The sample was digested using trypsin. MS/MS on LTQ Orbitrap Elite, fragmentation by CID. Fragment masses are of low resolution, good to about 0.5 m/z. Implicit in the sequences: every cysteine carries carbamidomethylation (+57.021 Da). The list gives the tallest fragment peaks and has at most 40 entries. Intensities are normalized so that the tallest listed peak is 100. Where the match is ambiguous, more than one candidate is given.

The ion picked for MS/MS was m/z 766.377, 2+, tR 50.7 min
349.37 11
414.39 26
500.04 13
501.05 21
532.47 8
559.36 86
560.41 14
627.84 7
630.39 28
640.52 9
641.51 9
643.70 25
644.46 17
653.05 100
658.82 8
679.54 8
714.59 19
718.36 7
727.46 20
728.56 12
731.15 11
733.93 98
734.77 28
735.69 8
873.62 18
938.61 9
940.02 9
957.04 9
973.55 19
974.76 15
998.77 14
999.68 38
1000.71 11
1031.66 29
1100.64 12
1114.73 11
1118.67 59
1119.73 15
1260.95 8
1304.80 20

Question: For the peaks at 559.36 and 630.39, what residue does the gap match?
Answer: That is a gap of 71.03, so it matches alanine (A) (residue mass 71.04).

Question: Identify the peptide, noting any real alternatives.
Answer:
  NLWSGTENAPLSSR, high

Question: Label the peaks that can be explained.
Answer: 349.37: y3, 414.39: b3, 559.36: y5, 560.41: y5 iso1, 630.39: y6, 641.51: b6-H2O, 653.05: y12^2, 727.46: y7-NH3, 728.56: y7-NH3 iso1, 873.62: y8, 973.55: b9, 1031.66: y10, 1100.64: y11-H2O, 1118.67: y11, 1119.73: y11 iso1, 1304.80: y12

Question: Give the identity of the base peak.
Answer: The signal at m/z 653.05 is annotated y12^2: the last 12 residues (WSGTENAPLSSR), charge 2+.

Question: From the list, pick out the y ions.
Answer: y3, y5, y6, y8, y10, y11 and y12.

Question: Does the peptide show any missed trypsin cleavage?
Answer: No missed cleavages.